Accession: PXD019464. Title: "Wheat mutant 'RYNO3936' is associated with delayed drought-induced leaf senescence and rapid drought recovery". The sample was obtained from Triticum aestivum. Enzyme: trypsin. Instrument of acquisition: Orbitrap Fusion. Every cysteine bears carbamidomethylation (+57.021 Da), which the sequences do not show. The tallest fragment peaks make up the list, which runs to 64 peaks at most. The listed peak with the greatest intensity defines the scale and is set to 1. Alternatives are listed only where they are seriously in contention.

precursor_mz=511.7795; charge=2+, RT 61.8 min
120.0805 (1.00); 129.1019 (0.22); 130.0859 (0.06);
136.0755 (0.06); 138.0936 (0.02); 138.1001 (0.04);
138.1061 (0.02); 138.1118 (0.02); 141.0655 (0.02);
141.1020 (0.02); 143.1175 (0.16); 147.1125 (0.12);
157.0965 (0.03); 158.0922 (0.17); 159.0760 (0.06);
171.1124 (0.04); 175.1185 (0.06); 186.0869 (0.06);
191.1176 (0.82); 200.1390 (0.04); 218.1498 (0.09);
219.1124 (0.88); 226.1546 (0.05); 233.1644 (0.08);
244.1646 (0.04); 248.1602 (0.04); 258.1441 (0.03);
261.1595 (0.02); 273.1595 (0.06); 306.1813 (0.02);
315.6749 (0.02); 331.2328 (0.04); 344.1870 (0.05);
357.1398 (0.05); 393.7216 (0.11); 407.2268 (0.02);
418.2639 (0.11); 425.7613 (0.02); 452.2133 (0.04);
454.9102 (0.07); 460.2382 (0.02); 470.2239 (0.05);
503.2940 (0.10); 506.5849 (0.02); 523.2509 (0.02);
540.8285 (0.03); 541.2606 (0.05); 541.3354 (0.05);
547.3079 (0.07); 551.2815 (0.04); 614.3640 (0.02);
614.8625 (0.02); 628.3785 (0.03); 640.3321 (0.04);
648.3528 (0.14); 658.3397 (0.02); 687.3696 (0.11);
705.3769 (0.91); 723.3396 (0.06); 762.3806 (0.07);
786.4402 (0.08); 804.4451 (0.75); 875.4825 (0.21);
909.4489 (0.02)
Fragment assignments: 120.0805 (imm F), 129.1019 (y1-H2O), 130.0859 (y1-NH3), 141.0655 (int. GT-H2O), 143.1175 (int. AV-CO), 147.1125 (y1), 157.0965 (int. VG), 159.0760 (int. GT), 171.1124 (int. AV), 191.1176 (a2), 200.1390 (y2-H2O), 218.1498 (y2), 219.1124 (b2), 258.1441 (int. VGT), 315.6749 (y6-H2O++), 331.2328 (y3), 344.1870 (y7-H2O++), 393.7216 (y8-H2O++), 418.2639 (y4), 547.3079 (y5), 648.3528 (y6), 687.3696 (y7-H2O), 705.3769 (y7), 786.4402 (y8-H2O), 804.4451 (y8), 875.4825 (y9)
Match: FAVGTESIAK (secure, 99%)
Error: +0.0 ppm
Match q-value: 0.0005
Observed mass: 1021.544 Da
Order not shown by the fragments: none